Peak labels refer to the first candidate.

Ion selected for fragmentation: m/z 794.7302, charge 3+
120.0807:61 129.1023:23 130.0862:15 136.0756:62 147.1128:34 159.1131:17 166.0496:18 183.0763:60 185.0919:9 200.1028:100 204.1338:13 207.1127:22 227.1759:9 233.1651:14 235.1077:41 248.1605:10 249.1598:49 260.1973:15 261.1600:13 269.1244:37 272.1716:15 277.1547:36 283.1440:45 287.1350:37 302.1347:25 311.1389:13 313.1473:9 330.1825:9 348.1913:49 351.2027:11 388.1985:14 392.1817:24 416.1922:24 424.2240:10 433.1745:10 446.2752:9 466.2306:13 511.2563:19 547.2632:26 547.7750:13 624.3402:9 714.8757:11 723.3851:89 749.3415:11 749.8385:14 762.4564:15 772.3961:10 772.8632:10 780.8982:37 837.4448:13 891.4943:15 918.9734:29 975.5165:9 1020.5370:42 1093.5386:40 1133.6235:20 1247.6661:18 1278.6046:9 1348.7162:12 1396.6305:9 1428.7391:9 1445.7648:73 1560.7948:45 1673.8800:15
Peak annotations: 272.1716 y2; 1093.5386 y10; 1396.6305 y13; 749.3415 y14 2+; 918.9734 y17 2+; 975.5165 y18 2+; 302.1347 b3; 433.1745 b4; 159.1131 a2; 749.8385 y14 2+ M+1
Proposed sequence: SVDMIILLTDGMPNSGESHLPR
Conf.: 0.90
PTMs: none
Calculated mass: 2381.1719 Da
Mass error: -1.3 ppm
Matched intensity: 11%
Backbone bonds with an ion: 7 of 21
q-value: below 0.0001
Probable second peptide in the scan: AQSFIYIDPTNIEESKTWLK, 3+, precursor 795.08. Ions: 147.1128 y1; 200.1028 b2; 260.1973 y2; 287.1350 b3; 446.2752 y3; 762.4564 y6; 891.4943 y7; 1020.5370 y8; 1133.6235 y9; 1247.6661 y10; 1348.7162 y11; 1445.7648 y12; 1560.7948 y13; 1673.8800 y14

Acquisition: organism=Dicentrarchus labrax. The proteins underwent trypsin digestion. Analysis was carried out on Orbitrap Exploris 480.